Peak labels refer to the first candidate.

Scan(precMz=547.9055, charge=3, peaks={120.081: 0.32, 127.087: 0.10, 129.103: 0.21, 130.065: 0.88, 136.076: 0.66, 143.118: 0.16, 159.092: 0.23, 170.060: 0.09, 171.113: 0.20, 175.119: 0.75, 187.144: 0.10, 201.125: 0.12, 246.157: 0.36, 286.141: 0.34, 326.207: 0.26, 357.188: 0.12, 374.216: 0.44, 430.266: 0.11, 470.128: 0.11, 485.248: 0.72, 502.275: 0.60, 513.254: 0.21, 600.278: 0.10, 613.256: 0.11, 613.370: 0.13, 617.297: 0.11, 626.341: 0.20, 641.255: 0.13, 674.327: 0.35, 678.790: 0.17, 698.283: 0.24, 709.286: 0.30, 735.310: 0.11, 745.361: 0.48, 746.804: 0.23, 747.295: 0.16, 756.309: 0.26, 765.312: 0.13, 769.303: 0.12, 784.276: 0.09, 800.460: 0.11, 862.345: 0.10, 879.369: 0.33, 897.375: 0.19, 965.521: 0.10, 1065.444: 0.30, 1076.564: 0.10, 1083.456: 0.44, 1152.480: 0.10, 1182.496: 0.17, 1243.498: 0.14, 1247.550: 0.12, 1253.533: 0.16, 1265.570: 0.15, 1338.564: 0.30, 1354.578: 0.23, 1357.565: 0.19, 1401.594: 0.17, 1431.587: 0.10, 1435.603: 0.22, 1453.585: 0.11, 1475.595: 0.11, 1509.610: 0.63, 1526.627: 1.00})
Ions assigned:
175.119: y1+
485.248: y4-NH3+
502.275: y4+
1083.456: y9+
374.216: y3+
246.157: y2+
286.141: b3+
879.369: y8-H2O+
1338.564: y11-H2O+
1065.444: y9-H2O+
698.283: y6+
159.092: W immonium
171.113: b2+
897.375: y8+
678.790: y11++
143.118: a2+
1243.498: y10+
641.255: y5+
357.188: y3-NH3+
1453.585: y12-H2O+
Sequence: IGDLC[Carbamidomethyl]WQAGDQQAR + an aluminium ion in place of three protons (+23.958 Da) (site open)
How sure: 90%
Observed mass: 1640.695 Da

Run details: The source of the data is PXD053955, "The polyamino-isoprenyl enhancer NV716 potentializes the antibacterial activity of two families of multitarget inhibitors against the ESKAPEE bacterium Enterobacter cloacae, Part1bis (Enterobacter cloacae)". The sample under study is from Enterobacter cloacae. Experimental condition: strain: ATCC 23355; material: cell lysate; extract: streptavidin enrichment of click-labelled proteins. Proteins were digested with trypsin. The experiment used Q Exactive Plus as its mass spectrometer. These are deconvoluted peaks, so an ion of higher charge, the precursor included, can appear at its 1+ m/z.